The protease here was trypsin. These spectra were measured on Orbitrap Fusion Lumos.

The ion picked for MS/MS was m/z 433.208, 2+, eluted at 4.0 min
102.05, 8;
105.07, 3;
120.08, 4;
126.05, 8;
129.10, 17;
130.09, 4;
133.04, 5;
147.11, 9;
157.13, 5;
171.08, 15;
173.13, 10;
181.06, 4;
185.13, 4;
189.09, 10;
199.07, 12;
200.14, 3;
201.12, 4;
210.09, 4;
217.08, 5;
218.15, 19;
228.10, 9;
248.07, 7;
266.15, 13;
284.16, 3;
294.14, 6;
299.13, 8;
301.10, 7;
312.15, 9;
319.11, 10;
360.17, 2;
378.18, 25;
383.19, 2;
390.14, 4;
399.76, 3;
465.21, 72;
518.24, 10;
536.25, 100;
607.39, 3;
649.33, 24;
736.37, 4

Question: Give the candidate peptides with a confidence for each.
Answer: ESLASC(cam)AK (very strong, 99%)

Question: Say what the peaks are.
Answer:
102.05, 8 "a1";
105.07, 3 "?";
120.08, 4 "?";
126.05, 8 "?";
129.10, 17 "y1-H2O";
130.09, 4 "y1-NH3";
133.04, 5 "imm C(cam)";
147.11, 9 "y1";
157.13, 5 "LA-CO internal";
171.08, 15 "?";
173.13, 10 "?";
181.06, 4 "?";
185.13, 4 "LA internal";
189.09, 10 "a2";
199.07, 12 "b2-H2O";
200.14, 3 "y2-H2O";
201.12, 4 "y2-NH3";
210.09, 4 "?";
217.08, 5 "b2";
218.15, 19 "y2";
228.10, 9 "?";
248.07, 7 "SC(cam) internal";
266.15, 13 "?";
284.16, 3 "?";
294.14, 6 "?";
299.13, 8 "?";
301.10, 7 "ASC(cam)-H2O internal";
312.15, 9 "b3-H2O";
319.11, 10 "ASC(cam) internal";
360.17, 2 "y7-NH3^2";
378.18, 25 "y3";
383.19, 2 "b4-H2O";
390.14, 4 "ASC(cam)A internal";
399.76, 3 "?";
465.21, 72 "y4";
518.24, 10 "y5-H2O";
536.25, 100 "y5";
607.39, 3 "?";
649.33, 24 "y6";
736.37, 4 "y7"

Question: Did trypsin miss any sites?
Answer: No, none.